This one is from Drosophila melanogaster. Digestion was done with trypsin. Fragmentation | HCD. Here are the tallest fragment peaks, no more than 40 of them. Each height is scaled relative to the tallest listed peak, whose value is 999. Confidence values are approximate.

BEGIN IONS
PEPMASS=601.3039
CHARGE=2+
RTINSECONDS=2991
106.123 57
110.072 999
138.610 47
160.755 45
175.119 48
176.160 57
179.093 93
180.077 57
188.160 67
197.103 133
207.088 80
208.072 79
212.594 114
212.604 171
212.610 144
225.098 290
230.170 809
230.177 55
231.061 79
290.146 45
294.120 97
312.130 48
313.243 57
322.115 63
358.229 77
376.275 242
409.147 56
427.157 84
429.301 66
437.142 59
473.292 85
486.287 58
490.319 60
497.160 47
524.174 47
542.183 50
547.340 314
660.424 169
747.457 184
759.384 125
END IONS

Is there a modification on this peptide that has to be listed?
Yes. What should be reported: a TMT 6/10/11-plex tag on K9.

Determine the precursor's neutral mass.
Mass (neutral) 1200.593 Da, computed as (m/z − 1.00728) × 2.

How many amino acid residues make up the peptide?
Number of residues: 9.

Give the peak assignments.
{"imm(H)": 110.072, "int SH-CO": 197.103, "int SH-H2O": 207.088, "int SH": 225.098, "tag ion": 230.170, "b2": 231.061, "int SHS-H2O": 294.120, "int SHS": 312.130, "y1": 376.275, "int DSHS": 427.157, "b4-H2O": 437.142, "y2-NH3": 473.292, "y2": 490.319, "b5-H2O": 524.174, "b5": 542.183, "y3": 547.340, "y4": 660.424, "y5": 747.457}

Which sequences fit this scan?
DDSHSLGNK[TMT6plex] (confident)

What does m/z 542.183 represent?
Assignment for m/z 542.183: b5, i.e. the first 5 residues (DDSHS), charge 1+.

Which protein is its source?
RE24907p (Saf-B, Q8IGV1), residues 849 to 857.

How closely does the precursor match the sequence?
The deviation from the calculated m/z of 601.3042 is -0.4 ppm.